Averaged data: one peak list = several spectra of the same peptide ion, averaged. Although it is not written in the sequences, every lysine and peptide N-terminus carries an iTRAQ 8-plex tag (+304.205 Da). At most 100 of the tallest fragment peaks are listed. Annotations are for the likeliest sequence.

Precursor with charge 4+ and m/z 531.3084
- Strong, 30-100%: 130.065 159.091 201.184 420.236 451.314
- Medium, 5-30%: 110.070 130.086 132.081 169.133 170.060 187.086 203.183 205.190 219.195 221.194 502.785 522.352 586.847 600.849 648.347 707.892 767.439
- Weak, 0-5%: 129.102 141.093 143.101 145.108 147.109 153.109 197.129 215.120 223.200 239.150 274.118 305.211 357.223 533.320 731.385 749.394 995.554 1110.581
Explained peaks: 159.091 -> Imm-W, 169.133 -> int PV-CO, 197.129 -> int PV, 305.211 -> whole tag, 357.223 -> int TVR, 420.236 -> b1, 451.314 -> y1, 502.785 -> b6²⁺, 522.352 -> y2, 533.320 -> b2, 600.849 -> b8²⁺, 648.347 -> b3, 707.892 -> b10²⁺, 731.385 -> b4-H2O, 749.394 -> b4
Proposed sequence: DLDTVRPVVDWAK 0.99
Monoisotopic mass: 2121.2044 Da
Explained intensity: 51%
Protein match: Chloroplast stem-loop binding protein of 41 kDa a, chloroplastic (CSP41A, Q9LYA9)
Location: 168-180
Organism: Arabidopsis thaliana

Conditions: The material is from Arabidopsis thaliana. The peptide ions were fragmented by HCD.